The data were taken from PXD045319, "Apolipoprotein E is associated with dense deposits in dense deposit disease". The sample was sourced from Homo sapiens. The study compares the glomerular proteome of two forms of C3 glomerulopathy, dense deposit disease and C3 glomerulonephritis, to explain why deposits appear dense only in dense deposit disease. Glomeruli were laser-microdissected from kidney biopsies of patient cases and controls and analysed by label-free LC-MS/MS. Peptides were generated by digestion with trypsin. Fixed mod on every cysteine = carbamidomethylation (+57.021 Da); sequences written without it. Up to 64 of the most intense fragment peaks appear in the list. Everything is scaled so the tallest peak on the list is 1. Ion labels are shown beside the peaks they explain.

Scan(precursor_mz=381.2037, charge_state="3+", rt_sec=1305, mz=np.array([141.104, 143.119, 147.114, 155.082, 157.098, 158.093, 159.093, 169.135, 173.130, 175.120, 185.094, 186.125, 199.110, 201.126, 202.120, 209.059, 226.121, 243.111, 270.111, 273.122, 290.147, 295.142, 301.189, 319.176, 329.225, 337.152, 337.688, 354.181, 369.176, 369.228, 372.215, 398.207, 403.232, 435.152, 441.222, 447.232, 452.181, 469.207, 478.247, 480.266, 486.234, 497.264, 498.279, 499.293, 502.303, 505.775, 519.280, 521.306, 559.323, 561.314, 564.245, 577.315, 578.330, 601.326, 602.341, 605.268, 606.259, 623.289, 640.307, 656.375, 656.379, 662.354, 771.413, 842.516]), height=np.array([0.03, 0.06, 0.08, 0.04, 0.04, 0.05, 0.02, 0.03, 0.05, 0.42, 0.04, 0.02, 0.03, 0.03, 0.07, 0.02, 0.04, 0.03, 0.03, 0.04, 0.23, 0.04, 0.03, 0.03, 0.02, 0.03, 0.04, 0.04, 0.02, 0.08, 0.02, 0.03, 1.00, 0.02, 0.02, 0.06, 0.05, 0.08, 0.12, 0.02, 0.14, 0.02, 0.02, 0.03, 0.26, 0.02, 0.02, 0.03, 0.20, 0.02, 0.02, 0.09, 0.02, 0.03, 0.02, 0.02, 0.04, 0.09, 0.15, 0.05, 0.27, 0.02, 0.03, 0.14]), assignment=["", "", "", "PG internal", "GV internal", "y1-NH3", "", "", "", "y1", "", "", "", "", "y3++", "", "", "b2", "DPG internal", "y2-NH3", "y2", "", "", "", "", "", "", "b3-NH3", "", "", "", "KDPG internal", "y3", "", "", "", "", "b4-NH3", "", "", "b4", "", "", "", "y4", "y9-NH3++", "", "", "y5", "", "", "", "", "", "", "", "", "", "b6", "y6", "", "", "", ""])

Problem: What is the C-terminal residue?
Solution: Arginine [R].

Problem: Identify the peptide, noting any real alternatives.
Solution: NQKDPGVLDR, 99%